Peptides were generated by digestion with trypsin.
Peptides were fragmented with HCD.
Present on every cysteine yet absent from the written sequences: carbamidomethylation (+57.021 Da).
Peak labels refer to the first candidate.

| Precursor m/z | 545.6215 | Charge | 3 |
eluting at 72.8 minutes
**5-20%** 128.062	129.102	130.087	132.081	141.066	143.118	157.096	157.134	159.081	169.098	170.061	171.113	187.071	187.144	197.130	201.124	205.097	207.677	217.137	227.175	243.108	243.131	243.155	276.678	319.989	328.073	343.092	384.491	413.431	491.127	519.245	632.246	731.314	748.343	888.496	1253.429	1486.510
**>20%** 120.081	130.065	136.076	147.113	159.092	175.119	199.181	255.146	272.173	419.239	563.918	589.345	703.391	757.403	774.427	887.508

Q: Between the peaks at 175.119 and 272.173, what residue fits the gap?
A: The distance between the peaks is 97.054, which fits the residue mass of proline (P), 97.053.

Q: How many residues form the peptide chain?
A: Peptide length = 15 residues.

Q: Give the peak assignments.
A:
y1 +R: 175.119
y2 +P: 272.173
y3 +F: 419.239
y5 +GI: 589.345
y6 +N: 703.391
y7 +A: 774.427
y8 +I: 887.508
b2 +VG: 157.096
b7: 748.343
y2-NH3: 255.146
y7-NH3: 757.403
b7-NH3: 731.314
a2: 129.102
internal GI-CO: 143.118
internal GI: 171.113
internal GF: 205.097
internal ANG: 243.108
imm F: 120.081
imm W: 159.092

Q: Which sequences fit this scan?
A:
1. VGFGSNWIANGIFPR, secure

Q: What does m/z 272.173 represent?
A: m/z 272.173, ion y2, the last 2 residues (PR), charge 1+.

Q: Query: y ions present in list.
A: y1, y2, y3, y5, y6, y7 and y8.

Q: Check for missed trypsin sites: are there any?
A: Zero missed sites.

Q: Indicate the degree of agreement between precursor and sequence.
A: With a calculated m/z of 545.6194, the error comes to +3.8 ppm.